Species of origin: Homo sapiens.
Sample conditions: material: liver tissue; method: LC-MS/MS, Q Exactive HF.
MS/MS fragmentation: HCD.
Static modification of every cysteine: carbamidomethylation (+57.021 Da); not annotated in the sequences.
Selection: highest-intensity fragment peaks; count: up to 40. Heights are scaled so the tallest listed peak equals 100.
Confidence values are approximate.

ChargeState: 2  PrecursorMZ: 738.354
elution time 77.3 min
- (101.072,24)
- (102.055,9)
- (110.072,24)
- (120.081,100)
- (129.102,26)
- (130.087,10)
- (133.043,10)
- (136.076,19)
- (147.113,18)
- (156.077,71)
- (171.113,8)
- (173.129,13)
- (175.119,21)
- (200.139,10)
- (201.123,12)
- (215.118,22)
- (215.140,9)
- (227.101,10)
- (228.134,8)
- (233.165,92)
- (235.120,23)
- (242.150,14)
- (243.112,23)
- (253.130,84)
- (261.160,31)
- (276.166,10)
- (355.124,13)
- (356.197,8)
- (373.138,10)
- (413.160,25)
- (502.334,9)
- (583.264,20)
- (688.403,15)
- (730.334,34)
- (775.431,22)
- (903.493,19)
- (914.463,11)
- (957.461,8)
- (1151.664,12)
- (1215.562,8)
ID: FIQ(+0.98)ENIFGICPH
Confidence: 95%
Modified residues: deamidation on Q3
Calculated monoisotopic mass: 1474.6915 Da
Intensity explained: 63%
Bond coverage: 7 of 11
Source protein: Protein disulfide-isomerase A3 (PDIA3, P30101)
Position in protein: 235-246
Organism: Homo sapiens
Neutral mass: 1474.693 Da
Fragment ions: 102.06 -> imm(E), 110.07 -> imm(H), 120.08 -> imm(F), 133.04 -> imm(C(cam)), 156.08 -> y1, 171.11 -> internal GI, 200.14 -> internal NI-28, 228.13 -> internal NI, 233.17 -> a2, 235.12 -> y2-18, 253.13 -> y2, 261.16 -> b2, 355.12 -> internal Q(+0.98)EN-18, 373.14 -> internal Q(+0.98)EN, 413.16 -> y3, 583.26 -> y5, 730.33 -> y6, 957.46 -> y8